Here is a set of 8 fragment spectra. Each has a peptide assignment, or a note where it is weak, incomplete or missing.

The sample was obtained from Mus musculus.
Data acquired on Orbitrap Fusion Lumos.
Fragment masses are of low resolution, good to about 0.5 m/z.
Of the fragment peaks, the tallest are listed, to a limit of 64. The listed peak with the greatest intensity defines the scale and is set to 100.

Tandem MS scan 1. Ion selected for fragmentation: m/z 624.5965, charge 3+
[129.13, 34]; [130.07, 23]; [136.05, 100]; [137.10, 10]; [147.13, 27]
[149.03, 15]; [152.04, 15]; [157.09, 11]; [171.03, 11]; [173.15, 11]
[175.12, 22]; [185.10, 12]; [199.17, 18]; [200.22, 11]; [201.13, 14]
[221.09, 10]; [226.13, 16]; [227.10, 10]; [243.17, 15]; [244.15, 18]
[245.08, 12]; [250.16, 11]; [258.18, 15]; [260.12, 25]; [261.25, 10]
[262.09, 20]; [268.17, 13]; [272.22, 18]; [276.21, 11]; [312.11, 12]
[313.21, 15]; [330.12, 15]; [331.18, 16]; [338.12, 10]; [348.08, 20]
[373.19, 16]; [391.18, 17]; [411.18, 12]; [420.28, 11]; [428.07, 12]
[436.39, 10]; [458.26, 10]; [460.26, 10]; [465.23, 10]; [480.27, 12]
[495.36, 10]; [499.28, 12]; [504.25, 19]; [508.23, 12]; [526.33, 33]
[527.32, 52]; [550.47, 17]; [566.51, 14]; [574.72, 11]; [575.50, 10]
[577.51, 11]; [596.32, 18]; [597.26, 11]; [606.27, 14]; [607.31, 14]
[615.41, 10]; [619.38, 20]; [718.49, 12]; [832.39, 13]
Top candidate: MQAESQS(+79.97)PTNVDLEDK
Chance of being right: 75%
Also possible: MQAESQSPT(+79.97)NVDLEDK - 20%
Positional isomers that this scan does not fully resolve.
Assigned peaks, assuming the first:
129.13: y1-H2O
147.13: y1
244.15: y2-H2O
260.12: b2
262.09: y2
331.18: b3
373.19: y3-H2O
391.18: y3
460.26: b4
504.25: y4
619.38: y5
718.49: y6
832.39: y7

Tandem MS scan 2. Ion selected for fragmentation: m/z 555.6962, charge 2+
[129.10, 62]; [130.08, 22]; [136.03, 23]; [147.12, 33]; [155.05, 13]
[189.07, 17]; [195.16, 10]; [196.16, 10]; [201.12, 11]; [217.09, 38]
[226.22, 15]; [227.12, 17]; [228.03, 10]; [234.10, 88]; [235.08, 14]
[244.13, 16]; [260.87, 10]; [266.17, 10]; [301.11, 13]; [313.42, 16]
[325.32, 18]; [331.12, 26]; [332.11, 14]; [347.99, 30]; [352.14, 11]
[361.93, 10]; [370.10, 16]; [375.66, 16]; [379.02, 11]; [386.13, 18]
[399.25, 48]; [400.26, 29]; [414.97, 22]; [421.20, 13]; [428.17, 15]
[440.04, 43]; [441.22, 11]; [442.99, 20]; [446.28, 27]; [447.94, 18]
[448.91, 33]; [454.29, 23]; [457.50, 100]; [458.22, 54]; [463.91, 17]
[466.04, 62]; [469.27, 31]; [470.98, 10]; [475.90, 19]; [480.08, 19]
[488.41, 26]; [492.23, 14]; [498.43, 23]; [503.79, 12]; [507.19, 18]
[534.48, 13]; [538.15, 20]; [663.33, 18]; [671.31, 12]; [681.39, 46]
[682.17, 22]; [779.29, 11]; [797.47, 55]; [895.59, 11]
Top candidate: SRSS(+79.97)S(+79.97)PDSK
Chance of being right: 55%
Also possible: SRS(+79.97)SS(+79.97)PDSK - 35%; SRS(+79.97)S(+79.97)SPDSK - 5%
Positional isomers that this scan does not fully resolve.
Assigned peaks, assuming the first:
129.10: y1-H2O
147.12: y1
226.22: b2-H2O
227.12: b2-NH3
234.10: y2
244.13: b2
331.12: b3
446.28: y4
480.08: b4-H2O
779.29: b7-H3PO4

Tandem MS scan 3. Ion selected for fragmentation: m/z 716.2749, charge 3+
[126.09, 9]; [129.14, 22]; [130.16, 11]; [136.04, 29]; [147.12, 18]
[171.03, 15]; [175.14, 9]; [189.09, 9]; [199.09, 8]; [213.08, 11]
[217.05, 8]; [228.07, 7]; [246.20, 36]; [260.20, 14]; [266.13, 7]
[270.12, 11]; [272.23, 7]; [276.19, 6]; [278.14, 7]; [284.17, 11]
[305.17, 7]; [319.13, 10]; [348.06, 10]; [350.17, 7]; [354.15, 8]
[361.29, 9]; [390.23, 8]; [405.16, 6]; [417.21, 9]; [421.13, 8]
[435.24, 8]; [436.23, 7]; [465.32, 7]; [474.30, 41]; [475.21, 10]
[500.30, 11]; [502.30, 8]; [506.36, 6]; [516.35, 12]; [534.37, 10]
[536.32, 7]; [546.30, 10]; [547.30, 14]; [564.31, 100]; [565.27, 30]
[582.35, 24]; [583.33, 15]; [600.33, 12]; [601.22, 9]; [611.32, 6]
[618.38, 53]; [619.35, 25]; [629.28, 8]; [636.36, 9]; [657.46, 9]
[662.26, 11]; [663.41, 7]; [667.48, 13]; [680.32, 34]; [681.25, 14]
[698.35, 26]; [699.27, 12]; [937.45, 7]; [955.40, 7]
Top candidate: not identified

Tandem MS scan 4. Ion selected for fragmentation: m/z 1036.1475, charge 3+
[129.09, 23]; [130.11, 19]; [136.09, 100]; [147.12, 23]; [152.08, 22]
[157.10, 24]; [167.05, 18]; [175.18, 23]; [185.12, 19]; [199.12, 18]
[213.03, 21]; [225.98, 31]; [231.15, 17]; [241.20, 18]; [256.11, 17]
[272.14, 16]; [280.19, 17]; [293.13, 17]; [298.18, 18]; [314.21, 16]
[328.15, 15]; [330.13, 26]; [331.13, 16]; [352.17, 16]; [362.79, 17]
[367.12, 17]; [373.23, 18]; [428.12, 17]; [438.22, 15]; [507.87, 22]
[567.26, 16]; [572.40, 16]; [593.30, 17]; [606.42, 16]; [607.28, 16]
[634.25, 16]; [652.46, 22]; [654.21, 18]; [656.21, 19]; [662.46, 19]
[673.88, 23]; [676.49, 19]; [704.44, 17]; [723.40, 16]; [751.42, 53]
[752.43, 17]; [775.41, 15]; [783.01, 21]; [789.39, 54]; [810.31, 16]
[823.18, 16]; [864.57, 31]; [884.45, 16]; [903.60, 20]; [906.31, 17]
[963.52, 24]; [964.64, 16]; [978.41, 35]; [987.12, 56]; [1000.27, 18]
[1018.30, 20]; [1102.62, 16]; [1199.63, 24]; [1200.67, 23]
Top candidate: unassigned

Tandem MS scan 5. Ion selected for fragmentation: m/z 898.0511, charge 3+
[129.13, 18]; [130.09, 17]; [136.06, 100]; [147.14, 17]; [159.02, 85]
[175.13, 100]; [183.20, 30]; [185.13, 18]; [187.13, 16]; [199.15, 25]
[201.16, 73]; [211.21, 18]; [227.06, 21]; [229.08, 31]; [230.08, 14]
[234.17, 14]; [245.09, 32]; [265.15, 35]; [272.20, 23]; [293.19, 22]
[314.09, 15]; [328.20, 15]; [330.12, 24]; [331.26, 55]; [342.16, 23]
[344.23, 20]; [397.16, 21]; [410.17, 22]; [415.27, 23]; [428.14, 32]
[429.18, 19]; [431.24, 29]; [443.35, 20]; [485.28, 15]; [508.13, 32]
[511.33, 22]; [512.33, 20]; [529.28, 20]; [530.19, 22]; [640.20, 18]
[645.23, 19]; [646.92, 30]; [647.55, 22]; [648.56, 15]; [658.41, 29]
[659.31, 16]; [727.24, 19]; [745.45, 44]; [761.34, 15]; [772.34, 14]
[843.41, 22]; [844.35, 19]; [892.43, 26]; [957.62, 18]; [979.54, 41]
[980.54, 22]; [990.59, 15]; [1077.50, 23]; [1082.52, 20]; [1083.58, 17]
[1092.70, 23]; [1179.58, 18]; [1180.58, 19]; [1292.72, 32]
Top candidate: DLWPM(+15.99)VSPEDTQSLSFSEES(+79.97)PSK
Chance of being right: 95%
Assigned peaks:
129.13: y1-H2O
147.14: y1
159.02: immonium W
201.16: a2
211.21: b2-H2O
229.08: b2
234.17: y2
265.15: y5-H3PO4++
314.09: y5++ or y3-NH3
331.26: y3
397.16: b3-H2O
415.27: b3
529.28: y5-H3PO4
658.41: y6-H3PO4
745.45: y7-H3PO4
843.41: y7
979.54: y9-H3PO4
980.54: y9-H3PO4 M+1
990.59: y8
1077.50: y9
1092.70: y10-H3PO4
1179.58: y11-H3PO4

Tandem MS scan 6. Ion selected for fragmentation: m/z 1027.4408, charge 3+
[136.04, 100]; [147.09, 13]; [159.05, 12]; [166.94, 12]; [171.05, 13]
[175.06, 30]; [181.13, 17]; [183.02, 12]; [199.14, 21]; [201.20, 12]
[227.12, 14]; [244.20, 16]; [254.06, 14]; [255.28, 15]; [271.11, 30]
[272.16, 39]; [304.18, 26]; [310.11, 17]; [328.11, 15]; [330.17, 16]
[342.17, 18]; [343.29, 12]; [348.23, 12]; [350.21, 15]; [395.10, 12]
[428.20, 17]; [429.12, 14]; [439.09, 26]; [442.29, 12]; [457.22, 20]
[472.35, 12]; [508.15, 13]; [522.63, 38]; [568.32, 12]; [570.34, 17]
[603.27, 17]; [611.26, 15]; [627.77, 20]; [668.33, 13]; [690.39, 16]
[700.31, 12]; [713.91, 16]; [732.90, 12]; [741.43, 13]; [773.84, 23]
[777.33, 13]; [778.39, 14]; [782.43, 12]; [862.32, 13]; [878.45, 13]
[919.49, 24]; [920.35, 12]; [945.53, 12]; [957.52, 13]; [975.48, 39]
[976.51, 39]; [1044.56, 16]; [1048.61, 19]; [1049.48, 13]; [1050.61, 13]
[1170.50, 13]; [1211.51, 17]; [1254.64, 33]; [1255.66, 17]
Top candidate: unassigned

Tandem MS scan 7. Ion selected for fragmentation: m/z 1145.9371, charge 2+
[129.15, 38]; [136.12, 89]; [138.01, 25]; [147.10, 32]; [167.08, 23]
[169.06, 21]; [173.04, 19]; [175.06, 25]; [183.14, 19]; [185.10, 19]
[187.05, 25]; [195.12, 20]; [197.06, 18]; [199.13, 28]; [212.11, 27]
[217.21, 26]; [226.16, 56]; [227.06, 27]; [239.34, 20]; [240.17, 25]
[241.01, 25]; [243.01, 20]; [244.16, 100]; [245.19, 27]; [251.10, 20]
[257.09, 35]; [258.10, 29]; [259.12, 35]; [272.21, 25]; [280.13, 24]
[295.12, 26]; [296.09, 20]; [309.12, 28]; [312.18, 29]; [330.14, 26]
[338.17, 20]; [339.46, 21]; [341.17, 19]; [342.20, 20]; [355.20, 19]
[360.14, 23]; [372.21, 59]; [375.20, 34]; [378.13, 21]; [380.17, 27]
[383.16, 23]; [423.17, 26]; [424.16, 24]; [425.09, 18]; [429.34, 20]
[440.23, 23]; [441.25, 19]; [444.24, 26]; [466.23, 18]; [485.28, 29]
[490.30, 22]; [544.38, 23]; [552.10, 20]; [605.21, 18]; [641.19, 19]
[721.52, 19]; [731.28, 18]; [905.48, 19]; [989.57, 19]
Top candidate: S(+79.97)VASNQSEMEYSS(+79.97)LQDMPK
Chance of being right: 30%
Also possible: S(+79.97)VASNQS(+79.97)EMEYSSLQDMPK - 20%; S(+79.97)VASNQSEMEYS(+79.97)SLQDMPK - 15%; SVASNQS(+79.97)EMEYSS(+79.97)LQDMPK - 5%; anything else - 30%
Positional isomers that this scan does not fully resolve.
Assigned peaks, assuming the first:
129.15: y1-H2O
136.12: immonium Y
147.10: y1
169.06: b2-H3PO4
226.16: y2-H2O
240.17: b3-H3PO4
244.16: y2
338.17: b3
375.20: y3
490.30: y4
731.28: y6

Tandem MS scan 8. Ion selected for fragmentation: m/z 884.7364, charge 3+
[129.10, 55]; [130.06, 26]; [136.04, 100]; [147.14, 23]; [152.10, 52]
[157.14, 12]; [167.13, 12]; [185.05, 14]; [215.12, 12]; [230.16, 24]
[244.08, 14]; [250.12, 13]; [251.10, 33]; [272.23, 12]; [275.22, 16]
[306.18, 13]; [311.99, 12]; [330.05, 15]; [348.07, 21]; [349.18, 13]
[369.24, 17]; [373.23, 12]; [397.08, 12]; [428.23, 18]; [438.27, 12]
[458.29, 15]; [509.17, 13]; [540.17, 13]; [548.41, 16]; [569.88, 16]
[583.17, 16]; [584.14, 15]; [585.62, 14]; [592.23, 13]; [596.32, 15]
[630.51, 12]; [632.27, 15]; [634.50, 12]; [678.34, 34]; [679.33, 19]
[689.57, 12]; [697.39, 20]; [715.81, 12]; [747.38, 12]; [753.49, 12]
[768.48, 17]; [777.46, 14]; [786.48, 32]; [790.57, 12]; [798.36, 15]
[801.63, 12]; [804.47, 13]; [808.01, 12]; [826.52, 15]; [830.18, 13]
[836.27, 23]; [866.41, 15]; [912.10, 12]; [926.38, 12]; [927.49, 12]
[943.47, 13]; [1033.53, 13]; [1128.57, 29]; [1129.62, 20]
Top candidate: no peptide assigned